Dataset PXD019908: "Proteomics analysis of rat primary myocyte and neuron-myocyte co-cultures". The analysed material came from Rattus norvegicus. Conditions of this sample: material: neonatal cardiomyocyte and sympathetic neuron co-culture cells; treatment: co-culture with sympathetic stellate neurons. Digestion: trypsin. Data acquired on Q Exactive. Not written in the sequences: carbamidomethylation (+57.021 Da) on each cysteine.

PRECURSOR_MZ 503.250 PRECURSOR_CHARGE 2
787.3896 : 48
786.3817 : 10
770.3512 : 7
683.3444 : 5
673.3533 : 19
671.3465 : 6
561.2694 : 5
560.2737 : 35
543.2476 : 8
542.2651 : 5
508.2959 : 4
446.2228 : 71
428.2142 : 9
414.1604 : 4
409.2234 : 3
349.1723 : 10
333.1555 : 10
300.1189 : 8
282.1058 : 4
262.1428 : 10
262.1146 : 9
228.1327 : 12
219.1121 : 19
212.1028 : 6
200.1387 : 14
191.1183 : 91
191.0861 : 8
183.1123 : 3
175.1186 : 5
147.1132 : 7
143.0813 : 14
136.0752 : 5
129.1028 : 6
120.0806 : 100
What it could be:
#1 AFNINPSDK (confidence 0.90)
Intensity explained: 85%
Backbone bonds with an ion: 6 of 8
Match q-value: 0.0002
Protein's organism: Rattus norvegicus
Residues whose order the peaks leave open: A1-F2, I4-N5
Fragment assignments: immonium F = 120.0806, y(1)-H2O = 129.1028, y(1) = 147.1132, a(2) = 191.1183, int. NI-CO = 200.1387, int. NP = 212.1028, b(2) = 219.1121, int. NI = 228.1327, y(2) = 262.1428, int. PSD-H2O = 282.1058, int. PSD = 300.1189, b(3) = 333.1555, y(3) = 349.1723, int. NPSD = 414.1604, y(4)-H2O = 428.2142, y(4) = 446.2228, b(5)-H2O = 542.2651, b(5)-NH3 = 543.2476, b(5) = 560.2737, y(6) = 673.3533, y(7) = 787.3896